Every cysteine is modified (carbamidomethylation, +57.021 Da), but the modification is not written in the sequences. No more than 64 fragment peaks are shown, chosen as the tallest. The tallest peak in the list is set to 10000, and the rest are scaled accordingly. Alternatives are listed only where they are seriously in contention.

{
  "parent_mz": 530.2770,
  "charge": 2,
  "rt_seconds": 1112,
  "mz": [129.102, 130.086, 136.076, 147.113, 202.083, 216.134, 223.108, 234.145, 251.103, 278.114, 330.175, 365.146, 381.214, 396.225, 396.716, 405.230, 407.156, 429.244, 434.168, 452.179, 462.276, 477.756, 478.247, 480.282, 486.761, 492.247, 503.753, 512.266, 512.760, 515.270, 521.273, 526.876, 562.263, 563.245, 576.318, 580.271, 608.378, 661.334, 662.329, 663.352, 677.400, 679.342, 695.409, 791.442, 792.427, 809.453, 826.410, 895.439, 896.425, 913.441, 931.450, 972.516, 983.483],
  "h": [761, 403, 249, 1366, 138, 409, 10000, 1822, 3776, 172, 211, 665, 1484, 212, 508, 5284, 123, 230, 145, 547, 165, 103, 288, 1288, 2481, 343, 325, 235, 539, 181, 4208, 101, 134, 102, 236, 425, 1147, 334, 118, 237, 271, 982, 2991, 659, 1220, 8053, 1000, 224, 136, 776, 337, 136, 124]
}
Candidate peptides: {"SYNSKVFSK": "99%"}
Cleavages seen: 8 of 8; Order not shown by the fragments: none
Matched peaks: 129.102: y1-H2O | 130.086: y1-NH3 | 136.076: imm Y | 147.113: y1 | 202.083: int(NS) | 216.134: y2-H2O | 223.108: a2 | 234.145: y2 | 251.103: b2 | 278.114: int(YN) | 330.175: int(NSK) | 365.146: b3 | 381.214: y3 | 396.225: y7-H2O(2+) | 396.716: y7-NH3(2+) | 405.230: y7(2+) | 429.244: int(NSKV) | 434.168: b4-H2O | 452.179: b4 | 462.276: y4-H2O | 477.756: y8-H2O(2+) | 478.247: y8-NH3(2+) | 480.282: y4 | 486.761: y8(2+) | 521.273: prec-H2O(2+) | 562.263: b5-H2O | 563.245: b5-NH3 | 580.271: b5 | 608.378: y5 | 661.334: b6-H2O | 677.400: y6-H2O | 679.342: b6 | 695.409: y6 | 791.442: y7-H2O | 792.427: y7-NH3 | 809.453: y7 | 826.410: b7 | 895.439: b8-H2O | 913.441: b8 | 972.516: y8

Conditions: Sample conditions: run type: standard. The fragments were produced by HCD. The sample consists of synthetic peptides.